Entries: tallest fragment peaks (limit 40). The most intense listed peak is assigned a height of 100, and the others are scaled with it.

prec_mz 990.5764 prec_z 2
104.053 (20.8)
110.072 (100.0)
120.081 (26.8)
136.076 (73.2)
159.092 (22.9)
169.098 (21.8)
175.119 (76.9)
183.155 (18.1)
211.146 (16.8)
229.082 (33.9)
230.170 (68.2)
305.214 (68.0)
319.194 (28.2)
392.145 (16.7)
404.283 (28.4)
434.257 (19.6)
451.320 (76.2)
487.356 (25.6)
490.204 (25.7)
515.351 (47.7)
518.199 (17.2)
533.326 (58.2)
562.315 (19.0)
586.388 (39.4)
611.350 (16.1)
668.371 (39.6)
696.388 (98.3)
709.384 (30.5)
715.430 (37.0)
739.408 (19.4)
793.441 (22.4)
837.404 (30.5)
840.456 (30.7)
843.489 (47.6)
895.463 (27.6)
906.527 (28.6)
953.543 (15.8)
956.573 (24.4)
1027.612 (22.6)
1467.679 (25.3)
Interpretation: [TMTpro]-PLAEQIAITAGC[Carbamidomethyl]K[TMTpro], probability 99%
Molecular formula: C75[13C]14H152N18[15N]4O25S
Precursor mass error: +0.6 ppm
Intensity explained: 35%
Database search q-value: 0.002
Source protein: Liver carboxylesterase 1 (CES1, P23141)
Taxon: Homo sapiens
Neutral mass: 1979.138 Da
Peak identities:
  451.320 y1
  611.350 y2
  668.371 y3
  739.408 y4
  840.456 y5
  953.543 y6
  515.351 b2
  586.388 b3
  715.430 b4
  843.489 b5
  956.573 b6
  1027.612 b7
  487.356 a2
  305.214 whole tag

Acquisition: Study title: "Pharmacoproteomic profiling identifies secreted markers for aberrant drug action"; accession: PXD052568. Species: Homo sapiens. The protease used was trypsin.